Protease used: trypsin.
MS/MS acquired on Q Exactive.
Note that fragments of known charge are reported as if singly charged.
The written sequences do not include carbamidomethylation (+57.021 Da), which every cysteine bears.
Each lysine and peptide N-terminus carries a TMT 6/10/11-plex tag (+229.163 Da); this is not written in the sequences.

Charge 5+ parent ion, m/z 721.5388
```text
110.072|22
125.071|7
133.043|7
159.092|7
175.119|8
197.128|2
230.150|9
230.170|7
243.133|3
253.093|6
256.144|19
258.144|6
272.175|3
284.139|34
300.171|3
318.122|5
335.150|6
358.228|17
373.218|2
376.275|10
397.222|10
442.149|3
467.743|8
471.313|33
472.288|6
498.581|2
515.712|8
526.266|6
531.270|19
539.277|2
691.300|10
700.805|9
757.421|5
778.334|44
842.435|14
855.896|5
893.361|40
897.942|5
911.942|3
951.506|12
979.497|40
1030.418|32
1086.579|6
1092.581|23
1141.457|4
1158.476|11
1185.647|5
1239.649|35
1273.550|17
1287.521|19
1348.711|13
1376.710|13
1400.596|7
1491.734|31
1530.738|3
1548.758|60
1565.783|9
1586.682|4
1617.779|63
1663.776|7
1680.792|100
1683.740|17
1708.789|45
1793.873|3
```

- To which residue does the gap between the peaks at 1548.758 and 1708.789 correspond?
  The residue matching the gap of 160.031 is cysteine (C) with carbamidomethylation, residue mass 160.031.

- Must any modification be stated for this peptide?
  Modifications to report: none.

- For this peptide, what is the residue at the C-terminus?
  Arginine, i.e. R.

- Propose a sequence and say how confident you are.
  QLPCNHLFHDGCIVPWLEQHDSCPVCR - confident, 99%

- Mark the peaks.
  175.119 -> y1, 335.150 -> y2, 531.270 -> y4, 691.300 -> y5, 778.334 -> y6, 893.361 -> y7, 1030.418 -> y8, 515.712 -> y8++, 1158.476 -> y9, 1287.521 -> y10, 1400.596 -> y11, 700.805 -> y11++, 1586.682 -> y12, 1683.740 -> y13, 358.228 -> b1, 471.313 -> b2, 842.435 -> b5, 979.497 -> b6, 1092.581 -> b7, 1239.649 -> b8, 1376.710 -> b9, 1491.734 -> b10, 1548.758 -> b11, 1708.789 -> b12, 318.122 -> y2-NH3, 1141.457 -> y9-NH3, 1530.738 -> b11-H2O, 951.506 -> a6, 1348.711 -> a9, 1680.792 -> a12, 197.128 -> internal VP, 243.133 -> internal LE, 253.093 -> internal HD, 256.144 -> internal PW-CO, 272.175 -> internal WL-CO, 284.139 -> internal PW, 300.171 -> internal WL, 397.222 -> internal PWL, 526.266 -> internal PWLE, 110.072 -> H immonium, 133.043 -> C(cam) immonium, 159.092 -> W immonium, 230.170 -> intact tag

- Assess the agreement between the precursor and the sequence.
  Referenced to the computed m/z of 721.5399, the error is -1.5 ppm.

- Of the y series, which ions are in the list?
  y1, y2, y4, y5, y6, y7, y8, y9, y10, y11, y12 and y13.